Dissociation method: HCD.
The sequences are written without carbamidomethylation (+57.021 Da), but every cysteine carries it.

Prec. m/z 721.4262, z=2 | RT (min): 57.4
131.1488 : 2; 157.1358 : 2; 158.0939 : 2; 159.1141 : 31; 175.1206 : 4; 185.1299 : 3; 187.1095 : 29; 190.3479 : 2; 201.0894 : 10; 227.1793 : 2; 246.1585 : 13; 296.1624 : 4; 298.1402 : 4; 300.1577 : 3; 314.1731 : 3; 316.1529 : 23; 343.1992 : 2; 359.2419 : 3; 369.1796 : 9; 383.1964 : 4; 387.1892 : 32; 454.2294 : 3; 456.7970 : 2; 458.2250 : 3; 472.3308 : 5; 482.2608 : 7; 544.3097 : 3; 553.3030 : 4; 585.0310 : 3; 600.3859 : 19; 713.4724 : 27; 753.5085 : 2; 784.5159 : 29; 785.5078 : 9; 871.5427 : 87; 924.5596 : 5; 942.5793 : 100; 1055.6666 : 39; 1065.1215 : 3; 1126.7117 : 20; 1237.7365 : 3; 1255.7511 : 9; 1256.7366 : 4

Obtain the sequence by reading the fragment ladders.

Charge 2+ and m/z 721.4262 put the neutral mass of the precursor at 1440.838 Da.

y ions: C-terminus first, starting mass water plus a proton (19.018):
y1 175.1206: +156.1028 = R
y2 246.1585: +71.0379 = A
y3 359.2419: +113.0834 = L/I
y4 472.3308: +113.0889 = L/I
y5 600.3859: +128.0551 = Q
y6 713.4724: +113.0865 = L/I
y7 784.5159: +71.0435 = A
y8 871.5427: +87.0268 = S
y9 942.5793: +71.0366 = A
y10 1055.6666: +113.0873 = L/I
y11 1126.7117: +71.0451 = A
y12 1255.7511: +129.0394 = E
From the last y ion to the whole peptide (MH+): 186.09 = a gap consistent with W, or S + V

In the b series, reading runs from the N-terminus and begins at a proton (1.007):
b2 187.1095: +186.1022 = a gap consistent with S + V
b3 316.1529: +129.0434 = E
b4 387.1892: +71.0363 = A

The steps fix [186.1022]EALASALQLLAR, where a mass stands for residues that they leave open. Each L may be isoleucine.

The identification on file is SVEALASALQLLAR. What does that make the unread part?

186.1022: SV, 186.100 by calculation
Its calculated mass is 1440.830 Da, and the precursor gives 1440.838.

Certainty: 99%
Peak identities: int AL-CO at 157.1358, y1-NH3 at 158.0939, a2 at 159.1141, y1 at 175.1206, int AL at 185.1299, b2 at 187.1095, int EA at 201.0894, int LL at 227.1793, y2 at 246.1585, int EAL-H2O at 296.1624, b3-H2O at 298.1402, int VEA at 300.1577, int EAL at 314.1731, b3 at 316.1529, int ALAS at 343.1992, y3 at 359.2419, b4-H2O at 369.1796, b4 at 387.1892, y4 at 472.3308, b5-H2O at 482.2608, b6-H2O at 553.3030, y5 at 600.3859, y6 at 713.4724, y7 at 784.5159, y8 at 871.5427, y9-H2O at 924.5596, y9 at 942.5793, y10 at 1055.6666, y11 at 1126.7117, y12-H2O at 1237.7365, y12 at 1255.7511